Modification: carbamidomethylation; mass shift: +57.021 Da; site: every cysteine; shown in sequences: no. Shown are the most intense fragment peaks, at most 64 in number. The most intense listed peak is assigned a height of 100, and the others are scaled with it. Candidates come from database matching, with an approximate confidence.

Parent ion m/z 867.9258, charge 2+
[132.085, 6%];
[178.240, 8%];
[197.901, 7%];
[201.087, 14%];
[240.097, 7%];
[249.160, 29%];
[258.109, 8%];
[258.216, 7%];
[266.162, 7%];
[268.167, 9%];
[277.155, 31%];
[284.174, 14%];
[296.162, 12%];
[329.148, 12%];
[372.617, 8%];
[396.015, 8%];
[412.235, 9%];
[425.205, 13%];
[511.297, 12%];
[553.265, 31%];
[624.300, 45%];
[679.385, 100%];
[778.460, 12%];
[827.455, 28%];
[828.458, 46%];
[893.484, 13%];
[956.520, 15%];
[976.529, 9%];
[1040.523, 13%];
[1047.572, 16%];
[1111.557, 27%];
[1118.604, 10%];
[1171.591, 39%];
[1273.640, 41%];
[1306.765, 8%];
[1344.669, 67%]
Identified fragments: 284.174 is y2+ +HK, 412.235 is y3+ +Q, 511.297 is y4+ +V, 679.385 is y6+ +PA, 778.460 is y7+ +V, 893.484 is y8+ +D, 1040.523 is y9+ +M(ox), 1111.557 is y10+ +A, 296.162 is b3+ +(pyro)-QLA, 425.205 is b4+ +E, 553.265 is b5+ +Q, 624.300 is b6+ +A, 266.162 is y2-H2O+, 976.529 is y9-CH4SO+, 1118.604 is y11-CH4SO+, 268.167 is a3+, 201.087 is AE internal, 240.097 is EQ-H2O internal, 258.109 is EQ internal, 329.148 is AEQ internal
Proposed peptide: (pyro)-QLAEQAAM(ox)DVPAVQHK (near certain)
Calculated monoisotopic mass: 1733.8407 Da | Precursor mass error: -2.1 ppm | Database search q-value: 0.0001 | Precursor neutral mass: 1733.837 Da | Order not shown by the fragments: Q1-A3, P11-A12, H15-K16

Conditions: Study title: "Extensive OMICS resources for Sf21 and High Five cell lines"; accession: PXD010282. Species in the dataset: Spodoptera frugiperda and Trichoplusia ni. Digestion protease: trypsin. The software merged each recognised isotope cluster into one peak at charge 1.